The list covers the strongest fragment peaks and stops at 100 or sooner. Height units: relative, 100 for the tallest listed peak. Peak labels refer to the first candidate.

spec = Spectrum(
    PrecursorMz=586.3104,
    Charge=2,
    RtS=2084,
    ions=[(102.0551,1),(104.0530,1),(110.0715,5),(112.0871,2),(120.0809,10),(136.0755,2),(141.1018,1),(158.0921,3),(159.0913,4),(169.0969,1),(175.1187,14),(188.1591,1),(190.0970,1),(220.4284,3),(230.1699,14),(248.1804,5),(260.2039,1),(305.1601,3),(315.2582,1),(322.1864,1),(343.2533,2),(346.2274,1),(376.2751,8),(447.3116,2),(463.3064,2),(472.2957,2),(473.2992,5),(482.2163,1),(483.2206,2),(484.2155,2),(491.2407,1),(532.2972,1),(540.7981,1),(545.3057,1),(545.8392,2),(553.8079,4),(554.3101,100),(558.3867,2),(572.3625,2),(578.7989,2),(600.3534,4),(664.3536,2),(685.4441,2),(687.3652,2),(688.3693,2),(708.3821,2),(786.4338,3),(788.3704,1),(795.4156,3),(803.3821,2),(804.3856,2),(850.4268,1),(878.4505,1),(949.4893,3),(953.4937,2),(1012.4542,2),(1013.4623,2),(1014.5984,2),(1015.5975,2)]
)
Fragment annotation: 175.1187 y_1 +R | 322.1864 y_2 +F | 708.3821 y_5 +SIW | 795.4156 y_6 +S | 664.3536 b_4 | 850.4268 b_5 +W | 158.0921 y_1-NH3 | 305.1601 y_2-NH3 | 491.2407 y_3-NH3 | 600.3534 b_4-CH4SO | 786.4338 b_5-CH4SO | 554.3101 p-CH4SO²⁺ | 104.0530 imm. M | 112.0871 imm. R-NH3 | 120.0809 imm. F | 159.0913 imm. W | 230.1699 cleaved tag
Leading candidate: [+229.1629]-M[+15.9949]SSIWFR
Estimated probability: 99%
Alternative assignments: none
Modifications: a TMT 6/10/11-plex tag on the N-terminus and oxidation on M1 | Formula: C51[13C]4H83N12[15N]O13S | Error: +0.3 ppm | Matched intensity: 65% | Bond coverage: 5 of 6 | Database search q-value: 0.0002 | Residues whose order the peaks leave open: S3-I4

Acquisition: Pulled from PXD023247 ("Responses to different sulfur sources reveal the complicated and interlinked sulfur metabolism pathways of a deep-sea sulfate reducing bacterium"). The sample was prepared from Oceanidesulfovibrio marinus. Sample details: run type: fraction series; strain: CS1; material: cells. Proteins were cut into peptides with trypsin. Instrument: Q Exactive Plus; fragmentation: HCD.